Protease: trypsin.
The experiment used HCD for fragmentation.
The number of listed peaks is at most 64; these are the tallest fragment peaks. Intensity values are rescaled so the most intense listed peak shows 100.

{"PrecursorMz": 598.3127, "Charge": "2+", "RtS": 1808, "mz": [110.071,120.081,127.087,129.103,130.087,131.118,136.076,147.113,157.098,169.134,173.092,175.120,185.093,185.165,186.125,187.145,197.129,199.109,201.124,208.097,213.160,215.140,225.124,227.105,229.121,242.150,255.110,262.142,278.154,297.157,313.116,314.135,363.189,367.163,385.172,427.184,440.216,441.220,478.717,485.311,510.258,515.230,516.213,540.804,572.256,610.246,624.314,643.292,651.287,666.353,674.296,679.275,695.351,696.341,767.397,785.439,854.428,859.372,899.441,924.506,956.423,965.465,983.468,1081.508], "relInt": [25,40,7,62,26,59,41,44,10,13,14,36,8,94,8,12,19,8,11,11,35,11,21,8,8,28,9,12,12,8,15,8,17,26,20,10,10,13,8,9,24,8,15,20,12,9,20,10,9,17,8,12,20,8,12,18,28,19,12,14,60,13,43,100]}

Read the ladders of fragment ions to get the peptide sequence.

Precursor neutral mass is 1194.611 Da (m/z 598.3127, charge state 2+).

y fragments, read from the C-terminus, starting with one water and one proton (19.018):
y1 147.113: +128.095 = K
y2 262.142: +115.029 = D
y3 363.189: +101.047 = T
y4 510.258: +147.069 = F
y(n) 666.353: +156.095 = possibly R, or G + V
y(n) 767.397: +101.044 = T
y(n) 854.428: +87.031 = S
y(n) 983.468: +129.040 = E
The gap from the last y ion to the whole peptide (MH+) is 212.15, which corresponds to possibly L/I + V

What the steps support is (212.15 Da)EST(156.095 Da)FTDK; they leave the rest open.

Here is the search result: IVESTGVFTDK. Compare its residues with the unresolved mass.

The gap of 212.15 is IV, calculated 212.152.
The gap of 156.095 is GV, calculated 156.090.
The whole peptide comes to 1194.613 Da, against 1194.611 measured.

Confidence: confident
Peak annotations:
m/z 120.081: imm F
m/z 129.103: y1-H2O
m/z 130.087: y1-NH3
m/z 147.113: y1
m/z 185.165: a2
m/z 213.160: b2
m/z 262.142: y2
m/z 363.189: y3
m/z 510.258: y4
m/z 666.353: y6
m/z 767.397: y7
m/z 854.428: y8
m/z 965.465: y9-H2O
m/z 983.468: y9